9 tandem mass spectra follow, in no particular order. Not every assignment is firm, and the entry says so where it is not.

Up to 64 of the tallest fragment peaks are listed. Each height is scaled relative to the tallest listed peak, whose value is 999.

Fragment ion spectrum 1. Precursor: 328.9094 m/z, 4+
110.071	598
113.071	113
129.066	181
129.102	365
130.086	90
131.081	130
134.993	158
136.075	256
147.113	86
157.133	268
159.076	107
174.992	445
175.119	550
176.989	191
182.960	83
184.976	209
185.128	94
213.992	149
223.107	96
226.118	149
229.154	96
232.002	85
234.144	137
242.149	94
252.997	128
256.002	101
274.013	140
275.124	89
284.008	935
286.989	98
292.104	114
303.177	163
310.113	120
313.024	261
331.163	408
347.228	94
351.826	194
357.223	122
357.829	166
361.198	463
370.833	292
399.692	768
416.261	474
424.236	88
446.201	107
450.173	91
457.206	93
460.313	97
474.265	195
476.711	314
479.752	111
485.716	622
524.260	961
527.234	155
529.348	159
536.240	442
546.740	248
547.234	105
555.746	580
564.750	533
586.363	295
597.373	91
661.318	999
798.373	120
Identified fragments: 110.071 is H immonium, 129.066 is int. AG, 131.081 is int. GT-28, 136.075 is Y immonium, 157.133 is a2, 159.076 is int. GT, 175.119 is y1, 185.128 is b2, 242.149 is b3, 275.124 is int. HH, 310.113 is int. GDH, 331.163 is y4^2, 357.829 is y8^3, 361.198 is y2, 399.692 is y5^2, 457.206 is y6^2, 485.716 is y7^2, 524.260 is y3, 527.234 is y8-18^2, 536.240 is y8^2, 555.746 is y9-18^2, 564.750 is y9^2, 661.318 is y4, 798.373 is y5
Proposed peptide: LAGTGDHHYWR
Certainty: 99%
Elemental formula: C59H81N19O16; Mass error: -1.8 ppm; Order taken from the database: L1-A2

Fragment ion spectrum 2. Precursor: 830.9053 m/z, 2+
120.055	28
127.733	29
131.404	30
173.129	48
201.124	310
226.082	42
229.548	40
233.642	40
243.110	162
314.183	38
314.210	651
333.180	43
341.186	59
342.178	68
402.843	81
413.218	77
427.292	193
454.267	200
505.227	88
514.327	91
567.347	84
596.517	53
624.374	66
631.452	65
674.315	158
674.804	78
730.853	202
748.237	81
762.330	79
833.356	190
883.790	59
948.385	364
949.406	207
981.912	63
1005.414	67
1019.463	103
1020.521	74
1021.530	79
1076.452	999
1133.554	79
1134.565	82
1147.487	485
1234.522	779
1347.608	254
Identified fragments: 173.129 is a2, 201.124 is b2, 314.210 is b3, 427.292 is b4, 505.227 is y4, 514.327 is b5, 567.347 is b6-18, 624.374 is b7-18, 674.315 is y14^2, 730.853 is y15^2, 762.330 is y7, 833.356 is y8, 948.385 is y9, 1076.452 is y11, 1147.487 is y12, 1234.522 is y13, 1347.608 is y14
Proposed peptide: SLLLSAGADADAADQDK
Certainty: 99%
Elemental formula: C68H113N19O29; Mass error: +0.5 ppm; Order taken from the database: S1-L2, G7-A8, D11-A13, D14-K17

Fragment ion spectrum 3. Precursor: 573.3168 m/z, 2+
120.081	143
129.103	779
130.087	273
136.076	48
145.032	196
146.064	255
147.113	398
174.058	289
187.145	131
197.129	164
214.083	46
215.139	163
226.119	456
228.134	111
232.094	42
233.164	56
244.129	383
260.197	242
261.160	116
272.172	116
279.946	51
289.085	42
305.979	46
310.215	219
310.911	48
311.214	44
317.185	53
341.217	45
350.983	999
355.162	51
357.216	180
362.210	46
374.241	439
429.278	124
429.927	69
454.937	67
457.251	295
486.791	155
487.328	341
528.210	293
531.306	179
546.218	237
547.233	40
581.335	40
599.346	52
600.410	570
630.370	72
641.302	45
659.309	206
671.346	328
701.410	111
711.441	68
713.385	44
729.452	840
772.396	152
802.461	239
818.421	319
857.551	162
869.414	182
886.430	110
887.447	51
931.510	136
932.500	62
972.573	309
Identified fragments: 129.103 is y1-18, 130.087 is y1-17, 146.064 is a1, 147.113 is y1, 174.058 is b1, 228.134 is int. IN, 244.129 is int. DK, 260.197 is y2, 289.085 is b2, 341.217 is int. IIN, 357.216 is y3-17, 374.241 is y3, 429.278 is y7^2, 486.791 is y8^2, 487.328 is y4, 528.210 is b4-18, 546.218 is b4, 600.410 is y5, 641.302 is b5-18, 659.309 is b5, 711.441 is y6-18, 729.452 is y6, 772.396 is b6, 857.551 is y7, 869.414 is b7-17, 886.430 is b7, 972.573 is y8
Proposed peptide: (ac)-MDKEIINLK
Certainty: 99%
Elemental formula: C50H88N12O16S; Mass error: +2.5 ppm; Order taken from the database: none

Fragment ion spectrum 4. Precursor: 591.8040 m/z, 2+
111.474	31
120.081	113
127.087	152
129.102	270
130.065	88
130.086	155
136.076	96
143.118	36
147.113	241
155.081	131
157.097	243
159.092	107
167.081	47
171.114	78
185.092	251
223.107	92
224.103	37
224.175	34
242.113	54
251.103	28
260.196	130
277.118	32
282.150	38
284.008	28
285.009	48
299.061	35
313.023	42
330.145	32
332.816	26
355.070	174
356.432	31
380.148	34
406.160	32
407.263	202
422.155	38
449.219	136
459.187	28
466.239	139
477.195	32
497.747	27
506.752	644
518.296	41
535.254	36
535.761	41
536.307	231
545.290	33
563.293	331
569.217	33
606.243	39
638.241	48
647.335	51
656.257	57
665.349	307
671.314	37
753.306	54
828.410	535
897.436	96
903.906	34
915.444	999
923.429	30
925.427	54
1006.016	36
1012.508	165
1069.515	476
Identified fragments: 120.081 is F immonium, 127.087 is int. GP-28, 129.102 is y1-18, 130.086 is y1-17, 136.076 is Y immonium, 143.118 is a2, 147.113 is y1, 155.081 is int. GP, 157.097 is int. PS-28, 167.081 is int. PS-18, 171.114 is b2, 185.092 is int. PS, 223.107 is int. SY-28, 224.103 is int. GPS-18, 242.113 is int. GPS, 251.103 is int. SY, 260.196 is y2, 277.118 is int. EF, 406.160 is int. EEF, 407.263 is y3, 422.155 is int. YEE, 449.219 is y7-18^2, 477.195 is int. PSYE, 497.747 is y8-18^2, 506.752 is y8^2, 518.296 is y4-18, 535.254 is y9^2, 535.761 is y9^2 iso1, 536.307 is y4, 606.243 is int. PSYEE, 647.335 is y5-18, 665.349 is y5, 753.306 is int. PSYEEF, 828.410 is y6, 897.436 is y7-18, 915.444 is y7, 923.429 is b8, 1012.508 is y8, 1069.515 is y9
Proposed peptide: IGPSYEEFLK
Certainty: 99%
Elemental formula: C56H83N11O17; Mass error: -2.9 ppm; Order taken from the database: none

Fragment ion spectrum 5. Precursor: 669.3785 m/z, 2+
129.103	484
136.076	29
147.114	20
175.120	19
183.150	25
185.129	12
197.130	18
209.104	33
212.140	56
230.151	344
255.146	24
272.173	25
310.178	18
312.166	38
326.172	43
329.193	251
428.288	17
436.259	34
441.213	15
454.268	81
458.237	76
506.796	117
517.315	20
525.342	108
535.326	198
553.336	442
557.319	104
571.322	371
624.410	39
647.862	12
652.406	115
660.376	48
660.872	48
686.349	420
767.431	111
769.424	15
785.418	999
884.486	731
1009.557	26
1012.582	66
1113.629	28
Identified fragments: 129.103 is y1-18, 147.114 is y1, 185.129 is a2, 660.376 is p-18^2, 660.872 is p-17^2
Proposed peptide: (ac)-GILKVVDEHSAK
Certainty: 45%
Could also be: something else (55%)

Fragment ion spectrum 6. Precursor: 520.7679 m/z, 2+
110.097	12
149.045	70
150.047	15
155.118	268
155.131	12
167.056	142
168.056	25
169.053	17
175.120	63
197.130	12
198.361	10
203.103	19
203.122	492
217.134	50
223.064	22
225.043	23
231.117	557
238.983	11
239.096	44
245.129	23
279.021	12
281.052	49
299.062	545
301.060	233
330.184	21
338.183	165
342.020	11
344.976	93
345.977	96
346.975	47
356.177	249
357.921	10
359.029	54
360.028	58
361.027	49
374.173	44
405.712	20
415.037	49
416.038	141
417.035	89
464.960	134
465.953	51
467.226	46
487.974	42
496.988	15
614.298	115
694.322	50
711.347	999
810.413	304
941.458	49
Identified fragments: 175.120 is y1, 197.130 is int. VP, 203.122 is a2, 217.134 is int. PF-28, 231.117 is b2, 245.129 is int. PF, 330.184 is b3, 338.183 is y2, 356.177 is y5^2, 374.173 is int. PFE, 405.712 is y6^2, 467.226 is y3, 614.298 is y4, 694.322 is y5-17, 711.347 is y5, 810.413 is y6, 941.458 is y7
Proposed peptide: VMVPFEYR
Certainty: 99%
Elemental formula: C49H73N11O12S; Mass error: +5.0 ppm; Order taken from the database: none

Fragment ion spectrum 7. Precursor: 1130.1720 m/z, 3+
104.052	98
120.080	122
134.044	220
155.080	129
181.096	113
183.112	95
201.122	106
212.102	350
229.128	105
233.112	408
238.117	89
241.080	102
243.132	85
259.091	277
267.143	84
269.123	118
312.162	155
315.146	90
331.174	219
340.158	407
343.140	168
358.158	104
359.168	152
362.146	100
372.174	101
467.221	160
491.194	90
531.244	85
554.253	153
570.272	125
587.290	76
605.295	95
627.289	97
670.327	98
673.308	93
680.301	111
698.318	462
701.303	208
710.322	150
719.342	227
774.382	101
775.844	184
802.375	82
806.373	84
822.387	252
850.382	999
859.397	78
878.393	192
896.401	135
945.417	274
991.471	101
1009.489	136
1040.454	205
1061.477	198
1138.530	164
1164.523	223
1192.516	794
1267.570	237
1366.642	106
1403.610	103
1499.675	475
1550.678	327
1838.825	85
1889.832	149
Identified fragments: 104.052 is M immonium, 120.080 is F immonium, 134.044 is y1, 212.102 is int. PGG, 233.112 is y2, 269.123 is int. PGGG, 358.158 is int. EEV, 372.174 is int. IEE, 491.194 is y4, 587.290 is b5-18, 605.295 is b5, 719.342 is b7, 802.375 is y7, 822.387 is a8, 850.382 is b8, 859.397 is y8, 1061.477 is b11, 1164.523 is a12, 1192.516 is b12, 1403.610 is b15, 1499.675 is y16, 1550.678 is b16, 1838.825 is y21, 1889.832 is b21
Proposed peptide: (ac)-LYQSAGGMPGGMPGGFPGGGAPPSGGASSGPTIEEVD
Certainty: 90%
Elemental formula: C145H218N38O52S2; Mass error: -2.4 ppm; Order taken from the database: L1-A5, P9-G11, P13-G15, P17-A21, P22-S29, P31-I33

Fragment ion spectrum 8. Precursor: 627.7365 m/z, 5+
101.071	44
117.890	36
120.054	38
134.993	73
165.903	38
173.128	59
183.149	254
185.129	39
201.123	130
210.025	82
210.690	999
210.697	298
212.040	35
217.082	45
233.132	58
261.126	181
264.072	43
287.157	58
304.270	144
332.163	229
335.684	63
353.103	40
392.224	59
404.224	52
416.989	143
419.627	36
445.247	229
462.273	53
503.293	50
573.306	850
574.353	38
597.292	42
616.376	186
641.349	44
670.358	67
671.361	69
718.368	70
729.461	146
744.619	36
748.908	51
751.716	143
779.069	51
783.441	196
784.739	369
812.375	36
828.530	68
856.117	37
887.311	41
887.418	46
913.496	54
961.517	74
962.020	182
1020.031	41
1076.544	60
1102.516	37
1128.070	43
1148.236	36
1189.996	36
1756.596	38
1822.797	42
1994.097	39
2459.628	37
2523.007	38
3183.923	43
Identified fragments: 101.071 is Q immonium, 173.128 is int. VT-28, 185.129 is int. IA, 201.123 is int. VT, 217.082 is int. TD, 233.132 is a2, 261.126 is b2, 332.163 is b3, 404.224 is y3, 445.247 is b4, 503.293 is y4, 573.306 is b5, 616.376 is y5, 641.349 is y16^3, 670.358 is b6, 729.461 is y6, 748.908 is y12^2, 751.716 is y19^3, 783.441 is b7, 784.739 is y20^3, 828.530 is y7, 961.517 is y16^2, 1076.544 is y18^2
Proposed peptide: M(ox)IALQPLVTDDPTQVHHHQEVILVQTR
Certainty: 99%
Elemental formula: C137H224N40O42S; Mass error: +3.8 ppm; Order taken from the database: M1-I2, P12-V15, H16-E20, Q25-R27

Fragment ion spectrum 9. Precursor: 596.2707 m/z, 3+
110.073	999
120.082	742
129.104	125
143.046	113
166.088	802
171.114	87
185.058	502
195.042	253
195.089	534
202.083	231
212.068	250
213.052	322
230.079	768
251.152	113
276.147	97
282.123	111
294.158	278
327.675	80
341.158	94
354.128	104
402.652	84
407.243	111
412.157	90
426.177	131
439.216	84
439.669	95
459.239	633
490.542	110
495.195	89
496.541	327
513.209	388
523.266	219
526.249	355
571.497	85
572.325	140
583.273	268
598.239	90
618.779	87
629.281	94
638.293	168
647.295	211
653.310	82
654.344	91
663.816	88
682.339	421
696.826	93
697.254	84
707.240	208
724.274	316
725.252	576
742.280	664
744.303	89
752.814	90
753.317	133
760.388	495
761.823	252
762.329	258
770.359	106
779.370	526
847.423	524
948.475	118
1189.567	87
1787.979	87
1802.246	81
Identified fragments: 110.073 is H immonium, 120.082 is F immonium, 166.088 is y1, 195.089 is int. HG, 202.083 is a2, 212.068 is b2-18, 213.052 is b2-17, 230.079 is b2, 251.152 is int. LH, 282.123 is int. GSH, 294.158 is int. HGV, 407.243 is int. LHGV, 439.216 is int. GMLH, 459.239 is y4, 523.266 is y10^2, 572.325 is y5, 663.816 is y13^2, 724.274 is b8-18, 725.252 is b8-17, 742.280 is b8, 752.814 is b16-18^2, 753.317 is b16-17^2, 760.388 is y7, 761.823 is b16^2, 762.329 is b16^2 iso1, 770.359 is y16-18^2, 779.370 is y16^2, 847.423 is y8, 948.475 is y9, 1189.567 is y12
Proposed peptide: DNSGSHGSPTSGMLHGVF
Certainty: 99%
Elemental formula: C74H111N23O27S; Mass error: +9.1 ppm; Order taken from the database: D1-N2, S3-S5, G7-S8, G12-M13, H15-G16

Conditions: The sample was sourced from Homo sapiens. Ion dissociation was performed by HCD.